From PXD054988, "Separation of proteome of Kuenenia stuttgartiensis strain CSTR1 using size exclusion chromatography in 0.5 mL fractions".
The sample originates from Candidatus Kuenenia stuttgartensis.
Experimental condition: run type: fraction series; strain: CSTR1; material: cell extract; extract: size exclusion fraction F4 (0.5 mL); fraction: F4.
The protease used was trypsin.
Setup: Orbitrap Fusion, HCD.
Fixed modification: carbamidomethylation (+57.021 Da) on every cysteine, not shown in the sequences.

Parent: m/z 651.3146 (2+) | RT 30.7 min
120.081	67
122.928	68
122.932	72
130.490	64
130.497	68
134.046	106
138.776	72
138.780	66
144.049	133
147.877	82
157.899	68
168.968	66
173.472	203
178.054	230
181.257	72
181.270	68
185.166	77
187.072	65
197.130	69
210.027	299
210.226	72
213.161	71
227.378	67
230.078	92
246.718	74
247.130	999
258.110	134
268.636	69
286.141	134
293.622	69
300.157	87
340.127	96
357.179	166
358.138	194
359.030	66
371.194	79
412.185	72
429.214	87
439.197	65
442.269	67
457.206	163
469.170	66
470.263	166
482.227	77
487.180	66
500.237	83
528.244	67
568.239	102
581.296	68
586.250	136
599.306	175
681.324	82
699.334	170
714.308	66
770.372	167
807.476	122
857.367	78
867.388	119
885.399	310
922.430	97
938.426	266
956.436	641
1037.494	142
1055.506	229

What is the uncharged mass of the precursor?
That works out to 1300.615 Da: (m/z − 1.00728) × 2.

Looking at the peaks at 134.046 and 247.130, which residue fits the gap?
gap=113.084; residue=leucine or isoleucine (L/I); residue mass=113.084

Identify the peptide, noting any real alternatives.
1) GGDGAVELADAVID (confident, 99%)

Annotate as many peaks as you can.
134.05 = y1, 185.17 = internal VI-CO, 187.07 = internal AD, 213.16 = internal VI, 230.08 = b3, 247.13 = y2, 258.11 = internal ADA, 286.14 = internal DAV, 300.16 = internal AVE, 340.13 = b5-H2O, 357.18 = internal GAVE, 358.14 = b5, 371.19 = internal LADA, 429.21 = a6, 439.20 = b6-H2O, 457.21 = b6, 568.24 = b7-H2O, 586.25 = b7, 681.32 = b8-H2O, 699.33 = b8, 770.37 = b9, 867.39 = b10-H2O, 885.40 = b10, 938.43 = b11-H2O, 956.44 = b11, 1037.49 = b12-H2O, 1055.51 = b12